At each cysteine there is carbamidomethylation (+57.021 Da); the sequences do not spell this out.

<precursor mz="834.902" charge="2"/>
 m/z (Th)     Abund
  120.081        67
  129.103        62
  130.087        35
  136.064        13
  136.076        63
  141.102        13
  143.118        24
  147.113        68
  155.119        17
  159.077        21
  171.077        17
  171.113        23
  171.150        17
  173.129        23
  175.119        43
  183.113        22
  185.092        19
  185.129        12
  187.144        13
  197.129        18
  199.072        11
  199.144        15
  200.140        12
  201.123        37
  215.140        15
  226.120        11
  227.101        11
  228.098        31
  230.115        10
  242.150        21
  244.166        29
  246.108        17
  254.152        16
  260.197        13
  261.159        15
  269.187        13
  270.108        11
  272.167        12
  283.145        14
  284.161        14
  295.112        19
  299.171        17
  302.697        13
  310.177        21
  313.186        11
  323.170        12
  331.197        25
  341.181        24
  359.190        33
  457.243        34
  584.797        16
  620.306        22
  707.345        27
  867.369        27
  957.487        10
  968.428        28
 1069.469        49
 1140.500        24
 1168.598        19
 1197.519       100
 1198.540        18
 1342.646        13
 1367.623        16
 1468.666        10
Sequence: ISTGLGATTCSYFYK - confident
Modified residues: only the fixed ones
Formula: C75H113N17O24S
Calculated mass: 1667.7865 Da
Explained intensity: 66%
Bonds covered: 13 of 14
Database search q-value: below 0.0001
Neutral mass: 1667.789 Da
Order taken from the database: I1-S2
Matched peaks: y10+ 1197.519 | y1+ 147.113 | imm F 120.081 | imm Y 136.076 | y1-H2O+ 129.103 | y8+ 1069.469 | b2+ 201.123 | y1-NH3+ 130.087 | y3+ 457.243 | b4+ 359.190 | internal STG-H2O 228.098 | y7+ 968.428 | y5+ 707.345 | y6+ 867.369 | a4+ 331.197 | b4-H2O+ 341.181 | y9+ 1140.500 | internal GL-CO 143.118 | a2+ 173.129 | internal GL 171.113 | y4+ 620.306 | b2-H2O+ 183.113 | internal LGA 242.150 | y2+ 310.177 | internal TG 159.077 | internal STG 246.108 | internal GLGA 299.171 | y12+ 1367.623 | b3-H2O+ 284.161 | internal GAT 230.115 | y13+ 1468.666

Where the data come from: Organisms in this study: Caenorhabditis elegans and Homo sapiens. The proteins underwent trypsin digestion. Recorded with HCD fragmentation (instrument: Q Exactive HF).